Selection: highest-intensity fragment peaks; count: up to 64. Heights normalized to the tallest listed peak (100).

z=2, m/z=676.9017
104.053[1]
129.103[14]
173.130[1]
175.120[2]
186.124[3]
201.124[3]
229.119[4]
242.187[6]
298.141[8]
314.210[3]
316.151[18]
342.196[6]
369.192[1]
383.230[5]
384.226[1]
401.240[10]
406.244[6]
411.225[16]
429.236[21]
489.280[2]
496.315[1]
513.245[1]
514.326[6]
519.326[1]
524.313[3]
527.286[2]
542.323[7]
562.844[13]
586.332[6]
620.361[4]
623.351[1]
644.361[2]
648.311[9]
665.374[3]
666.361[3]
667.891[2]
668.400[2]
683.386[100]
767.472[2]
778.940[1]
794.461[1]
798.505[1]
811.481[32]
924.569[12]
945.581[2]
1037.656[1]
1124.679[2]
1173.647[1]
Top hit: LDSLIKPPGSLGR, probability 99%
Mods: none
Error: +4.8 ppm
Intensity explained: 86%
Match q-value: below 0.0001
Interpreted peaks: 175.120 [y1], 489.280 [y5], 586.332 [y6], 683.386 [y7], 342.196 [y7^2], 811.481 [y8], 406.244 [y8^2], 924.569 [y9], 1037.656 [y10], 519.326 [y10^2], 1124.679 [y11], 562.844 [y11^2], 620.361 [y12^2], 229.119 [b2], 316.151 [b3], 429.236 [b4], 542.323 [b5], 767.472 [b7], 665.374 [y7-H2O], 666.361 [y7-NH3], 794.461 [y8-NH3], 298.141 [b3-H2O], 411.225 [b4-H2O], 524.313 [b5-H2O], 201.124 [a2], 401.240 [a4], 514.326 [a5], 667.891 [p-H2O^2], 242.187 [int. IK], 314.210 [int. SLI]

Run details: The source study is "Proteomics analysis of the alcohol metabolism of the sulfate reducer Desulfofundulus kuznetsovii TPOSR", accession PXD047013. The sample was sourced from Desulfofundulus sp. TPOSR. Sample details: strain: TPOSR (DSM 110707); genome: GCF_011393055.1; material: cells; treatment: lactate (20 mM) as electron donor; time: mid-exponential phase. Peptides were produced with trypsin as the protease. Measured on Orbitrap Exploris 480 (HCD).